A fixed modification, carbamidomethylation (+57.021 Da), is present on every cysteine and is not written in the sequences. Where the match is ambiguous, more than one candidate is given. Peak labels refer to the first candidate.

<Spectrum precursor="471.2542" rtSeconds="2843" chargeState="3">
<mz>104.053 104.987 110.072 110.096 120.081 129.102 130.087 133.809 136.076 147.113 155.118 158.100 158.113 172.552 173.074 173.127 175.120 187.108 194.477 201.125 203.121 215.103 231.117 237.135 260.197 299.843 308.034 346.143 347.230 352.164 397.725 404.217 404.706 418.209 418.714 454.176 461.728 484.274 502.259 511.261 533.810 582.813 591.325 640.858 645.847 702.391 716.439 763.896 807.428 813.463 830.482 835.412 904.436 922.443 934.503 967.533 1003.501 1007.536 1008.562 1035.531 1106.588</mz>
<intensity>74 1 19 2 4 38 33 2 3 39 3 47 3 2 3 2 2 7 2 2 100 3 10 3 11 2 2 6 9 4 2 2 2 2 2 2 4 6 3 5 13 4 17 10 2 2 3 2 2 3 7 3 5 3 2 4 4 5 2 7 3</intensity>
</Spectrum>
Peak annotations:
y1: 147.113
y2: 260.197
y3: 347.230
y6: 716.439
y7: 830.482
y8: 967.533
y8(2+): 484.274
y9(2+): 533.810
y10(2+): 591.325
y11(2+): 640.858
b2: 231.117
b3: 346.143
y1-H2O: 129.102
y1-NH3: 130.087
y7-NH3: 813.463
y10-NH3(2+): 582.813
a2: 203.121
int. SI-CO: 173.127
int. VS: 187.108
int. SI: 201.125
int. VD: 215.103
int. VH: 237.135
int. DVH: 352.164
immonium M: 104.053
immonium H: 110.072
Rank 1: MVDVHNRNVSIK [0.99]
PTMs: none
Precursor mass error: +0.4 ppm
Matched intensity: 75%
Taxon: Leishmania tarentolae
Neutral mass: 1410.741 Da

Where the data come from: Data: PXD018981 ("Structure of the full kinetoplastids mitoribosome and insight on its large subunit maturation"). Species listed for the study: Leishmania tarentolae and Trypanosoma cruzi cruzi. Proteolysis: trypsin. Recorded on Q Exactive.